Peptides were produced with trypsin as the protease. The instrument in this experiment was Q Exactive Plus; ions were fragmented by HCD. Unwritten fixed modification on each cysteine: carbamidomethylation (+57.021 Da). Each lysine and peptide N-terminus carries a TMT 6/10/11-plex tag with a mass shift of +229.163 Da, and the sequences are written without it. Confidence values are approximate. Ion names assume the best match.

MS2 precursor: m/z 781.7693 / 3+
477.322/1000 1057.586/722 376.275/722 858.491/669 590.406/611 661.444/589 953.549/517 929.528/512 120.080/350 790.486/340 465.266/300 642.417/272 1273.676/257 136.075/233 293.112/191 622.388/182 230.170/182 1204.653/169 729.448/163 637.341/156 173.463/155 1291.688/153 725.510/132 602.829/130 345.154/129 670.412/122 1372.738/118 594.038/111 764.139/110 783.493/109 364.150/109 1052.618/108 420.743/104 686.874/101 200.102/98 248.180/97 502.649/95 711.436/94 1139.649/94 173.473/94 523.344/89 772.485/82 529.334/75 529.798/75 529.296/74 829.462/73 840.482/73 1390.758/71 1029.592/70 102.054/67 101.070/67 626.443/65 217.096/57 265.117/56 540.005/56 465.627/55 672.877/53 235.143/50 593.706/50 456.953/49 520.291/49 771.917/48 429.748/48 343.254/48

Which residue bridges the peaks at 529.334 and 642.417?
Observed 113.083, residue mass 113.084, matched to leucine or isoleucine (L/I).

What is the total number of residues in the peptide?
16 residues.

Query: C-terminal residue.
Lysine, i.e. K.

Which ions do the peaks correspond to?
{"376.275": "y(1)", "477.322": "y(2)", "590.406": "y(3)", "661.444": "y(4)", "790.486": "y(5)", "953.549": "y(6)", "1052.618": "y(7)", "1139.649": "y(8)", "343.254": "b(1)", "529.334": "b(2)", "642.417": "b(3)", "729.448": "b(4)", "858.491": "b(5)", "929.528": "b(6)", "1057.586": "b(7)", "1204.653": "b(8)", "1291.688": "b(9)", "1390.758": "b(10)", "711.436": "b(4)-H2O", "840.482": "b(5)-H2O", "1273.676": "b(9)-H2O", "1372.738": "b(10)-H2O", "1029.592": "a(7)", "200.102": "internal AQ", "265.117": "internal YE-CO", "293.112": "internal YE", "364.150": "internal YEA", "101.070": "immonium Q", "102.054": "immonium E", "120.080": "immonium F", "136.075": "immonium Y", "230.170": "tag ion"}

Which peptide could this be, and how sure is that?
LWLSEAQFSVYEALTK
Reliability: 99%